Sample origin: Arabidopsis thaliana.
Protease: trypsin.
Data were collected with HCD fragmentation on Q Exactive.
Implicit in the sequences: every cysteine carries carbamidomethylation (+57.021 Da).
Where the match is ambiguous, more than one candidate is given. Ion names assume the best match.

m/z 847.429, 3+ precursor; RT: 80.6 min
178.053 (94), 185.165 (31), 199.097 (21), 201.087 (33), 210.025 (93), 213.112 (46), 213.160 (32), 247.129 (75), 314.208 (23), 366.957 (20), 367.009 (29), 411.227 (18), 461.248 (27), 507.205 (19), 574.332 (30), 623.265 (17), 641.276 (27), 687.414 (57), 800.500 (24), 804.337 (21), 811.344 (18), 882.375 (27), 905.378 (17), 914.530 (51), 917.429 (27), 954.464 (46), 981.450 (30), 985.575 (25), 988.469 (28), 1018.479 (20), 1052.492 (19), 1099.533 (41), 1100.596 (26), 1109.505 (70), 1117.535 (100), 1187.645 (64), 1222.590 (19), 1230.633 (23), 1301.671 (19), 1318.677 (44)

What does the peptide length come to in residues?
Peptide length = 24 residues.

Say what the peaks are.
461.248 is y4, 574.332 is y5, 687.414 is y6, 800.500 is y7, 914.530 is y8, 985.575 is y9, 1100.596 is y10, 1187.645 is y11, 1318.677 is y12, 811.344 is b7, 882.375 is b8, 981.450 is b9, 1052.492 is b10, 1109.505 is b11, 1222.590 is b12, 1301.671 is y12-NH3

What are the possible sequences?
1) IDDHVACAVAGIMSDANILINTAR, probability 99%

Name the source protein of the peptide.
Proteasome subunit alpha type-4-A (PAC1, O81148), residues 68 to 91; the same sequence is also encoded elsewhere (other genes: 2).

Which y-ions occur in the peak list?
y4, y5, y6, y7, y8, y9, y10, y11 and y12.